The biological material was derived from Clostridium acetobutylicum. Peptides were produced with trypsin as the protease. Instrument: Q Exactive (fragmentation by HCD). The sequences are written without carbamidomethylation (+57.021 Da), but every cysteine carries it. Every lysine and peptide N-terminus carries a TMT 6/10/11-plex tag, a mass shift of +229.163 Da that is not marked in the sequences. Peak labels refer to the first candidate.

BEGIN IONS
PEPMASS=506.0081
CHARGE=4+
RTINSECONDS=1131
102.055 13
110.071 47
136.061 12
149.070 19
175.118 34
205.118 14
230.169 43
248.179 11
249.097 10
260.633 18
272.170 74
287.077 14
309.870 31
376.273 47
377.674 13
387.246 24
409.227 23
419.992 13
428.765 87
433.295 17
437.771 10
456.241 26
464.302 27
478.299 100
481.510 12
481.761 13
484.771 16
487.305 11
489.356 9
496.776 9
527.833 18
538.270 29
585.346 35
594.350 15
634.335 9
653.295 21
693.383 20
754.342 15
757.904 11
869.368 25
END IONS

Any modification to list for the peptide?
Yes, this peptide has phosphorylation on T4.

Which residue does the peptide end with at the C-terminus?
Residue: arginine (R).

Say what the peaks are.
175.118 -> y1 +R | 272.170 -> y2 +P | 409.227 -> y3 +H | 205.118 -> y3²⁺ | 538.270 -> y4 +E | 653.295 -> y5 +D | 754.342 -> y6 +T | 377.674 -> y6²⁺ | 869.368 -> y7 +D | 387.246 -> b3²⁺ +KGE | 634.335 -> b7²⁺ | 260.633 -> y4-H2O²⁺ | 428.765 -> b4-H3PO4²⁺ | 478.299 -> b5-H3PO4²⁺ | 527.833 -> b6-H3PO4²⁺ | 585.346 -> b7-H3PO4²⁺ | 693.383 -> b9-H3PO4²⁺ | 757.904 -> b10-H3PO4²⁺ | 481.510 -> precursor-H3PO4⁴⁺ | 102.055 -> E immonium | 110.071 -> H immonium | 230.169 -> cleaved tag | 481.761 -> precursor-H3PO4⁴⁺ M+1

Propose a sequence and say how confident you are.
KGET[+79.9663]VVDTDEHPR
Estimated probability: 0.99
Alternative assignments: none

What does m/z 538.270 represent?
It is y4 at m/z 538.270: the last 4 residues (EHPR), charge 1+.

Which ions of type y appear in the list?
y1, y2, y3, y4, y5, y6 and y7.

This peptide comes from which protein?
Acetyl-CoA acetyltransferase (thlA, P45359), residues 208 to 220.

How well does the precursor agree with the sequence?
Calculated m/z: 506.0081; error: 0.0 ppm.